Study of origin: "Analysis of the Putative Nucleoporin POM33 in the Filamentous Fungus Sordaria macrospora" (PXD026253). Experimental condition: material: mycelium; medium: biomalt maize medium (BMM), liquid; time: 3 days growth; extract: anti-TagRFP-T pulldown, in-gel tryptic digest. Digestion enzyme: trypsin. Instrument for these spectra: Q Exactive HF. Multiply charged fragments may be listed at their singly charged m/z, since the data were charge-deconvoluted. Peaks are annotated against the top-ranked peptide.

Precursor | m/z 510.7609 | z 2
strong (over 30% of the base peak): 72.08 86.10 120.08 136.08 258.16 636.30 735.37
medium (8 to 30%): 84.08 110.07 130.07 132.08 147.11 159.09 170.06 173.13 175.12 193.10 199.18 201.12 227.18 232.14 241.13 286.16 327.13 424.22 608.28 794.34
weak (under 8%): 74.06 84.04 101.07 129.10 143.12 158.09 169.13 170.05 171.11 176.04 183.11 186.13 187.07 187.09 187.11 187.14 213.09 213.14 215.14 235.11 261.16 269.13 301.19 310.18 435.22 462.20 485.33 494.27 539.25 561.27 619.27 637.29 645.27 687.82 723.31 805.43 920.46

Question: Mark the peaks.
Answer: {"72.08": "imm. V", "84.08": "imm. K-NH3", "129.10": "y1-H2O", "136.08": "imm. Y", "147.11": "y1", "159.09": "imm. W", "258.16": "a2", "286.16": "b2", "310.18": "y2", "327.13": "internal-PDN", "424.22": "y3", "539.25": "y4", "619.27": "y5-NH3", "636.30": "y5", "735.37": "y6"}

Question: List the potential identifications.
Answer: WVVPDNYK
Assignment confidence: 99%
Competing matches: none close

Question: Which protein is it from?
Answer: V-type proton ATPase subunit a (SMACR_08441, A0A8S8ZFZ8), residues 425 to 432.

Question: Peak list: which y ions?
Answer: y1, y2, y3, y4, y5 and y6.

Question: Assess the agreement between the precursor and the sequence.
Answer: The calculated value is m/z 510.7611, and the resulting error is -0.4 ppm.

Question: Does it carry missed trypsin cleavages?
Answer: Missed cleavages: none.